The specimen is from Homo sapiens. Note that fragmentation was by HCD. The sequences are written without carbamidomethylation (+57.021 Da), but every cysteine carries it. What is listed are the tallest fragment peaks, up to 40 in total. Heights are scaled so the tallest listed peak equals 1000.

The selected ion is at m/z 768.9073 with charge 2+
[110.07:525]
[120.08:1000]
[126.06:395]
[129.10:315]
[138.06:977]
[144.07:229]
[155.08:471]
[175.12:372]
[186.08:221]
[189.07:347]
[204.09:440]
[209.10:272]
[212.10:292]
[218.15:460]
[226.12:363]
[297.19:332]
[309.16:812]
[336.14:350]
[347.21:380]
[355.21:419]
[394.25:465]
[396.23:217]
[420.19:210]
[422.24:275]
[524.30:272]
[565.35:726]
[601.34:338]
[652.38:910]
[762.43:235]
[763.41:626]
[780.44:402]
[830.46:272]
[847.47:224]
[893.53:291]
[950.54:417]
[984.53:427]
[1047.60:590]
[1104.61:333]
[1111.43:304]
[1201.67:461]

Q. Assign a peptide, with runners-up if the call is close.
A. MGFPGPGLQSPLHAK
Certainty: 99%
Competing matches: none found

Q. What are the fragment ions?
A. immonium H = 110.07; immonium F = 120.08; y1-H2O = 129.10; int. PG = 155.08; b2 = 189.07; int. HA = 209.10; int. GPG = 212.10; y2 = 218.15; int. PGPG = 309.16; b3 = 336.14; y3 = 355.21; int. PGLQ = 396.23; int. PGPGL = 422.24; y10 2+ = 524.30; y5 = 565.35; y12 2+ = 601.34; y6 = 652.38; y7-H2O = 762.43; y7-NH3 = 763.41; y7 = 780.44; y8 = 893.53; y9 = 950.54; y10 = 1047.60; y11 = 1104.61; y12 = 1201.67

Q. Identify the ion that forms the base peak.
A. At m/z 120.08 the ion is immonium F, which denotes the immonium ion of phenylalanine.

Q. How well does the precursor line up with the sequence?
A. Referenced to the computed m/z of 768.9032, the error is +5.3 ppm.

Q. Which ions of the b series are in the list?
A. b2 and b3.

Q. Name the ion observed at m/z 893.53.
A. At m/z 893.53: y8, corresponding to the last 8 residues (LQSPLHAK), charge 1+.